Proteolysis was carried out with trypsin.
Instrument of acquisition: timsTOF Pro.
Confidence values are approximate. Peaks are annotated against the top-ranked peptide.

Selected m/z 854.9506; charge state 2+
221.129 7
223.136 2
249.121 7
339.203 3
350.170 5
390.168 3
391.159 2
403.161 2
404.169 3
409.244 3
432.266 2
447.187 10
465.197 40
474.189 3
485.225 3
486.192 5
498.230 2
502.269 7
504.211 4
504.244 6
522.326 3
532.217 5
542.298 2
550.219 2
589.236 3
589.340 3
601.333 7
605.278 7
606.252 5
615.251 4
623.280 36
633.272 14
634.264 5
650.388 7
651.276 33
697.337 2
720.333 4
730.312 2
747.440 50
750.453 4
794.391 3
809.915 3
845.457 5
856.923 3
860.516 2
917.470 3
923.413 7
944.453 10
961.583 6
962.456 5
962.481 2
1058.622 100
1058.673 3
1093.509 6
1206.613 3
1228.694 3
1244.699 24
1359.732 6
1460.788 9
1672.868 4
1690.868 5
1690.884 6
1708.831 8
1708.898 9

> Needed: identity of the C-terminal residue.
Lysine, symbol K.

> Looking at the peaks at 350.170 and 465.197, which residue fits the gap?
Between the peaks lies a gap of 115.027, matching aspartate (D), for which the residue mass is 115.027.

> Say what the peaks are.
a2 = 221.129; b2 = 249.121; int(IPQ) = 339.203; b3 = 350.170; int(TDW) = 403.161; y3 = 409.244; b4-H2O = 447.187; b4 = 465.197; int(PQLY) = 502.269; y4 = 522.326; int(PQLYV) = 601.333; a5 = 623.280; b5-H2O = 633.272; y5 = 650.388; b5 = 651.276; b6-H2O = 730.312; y6 = 747.440; y7 = 860.516; b8-H2O = 944.453; y8 = 961.583; b8 = 962.456; y9 = 1058.622; y10 = 1244.699; y11 = 1359.732; y12 = 1460.788; p = 1708.898

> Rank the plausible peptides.
TFTDWPTIPQLYVK
Confidence: secure
Next best: none in contention

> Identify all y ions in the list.
y3, y4, y5, y6, y7, y8, y9, y10, y11 and y12.

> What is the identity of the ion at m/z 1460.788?
That's y12 at m/z 1460.788, in other words the last 12 residues (TDWPTIPQLYVK), charge 1+.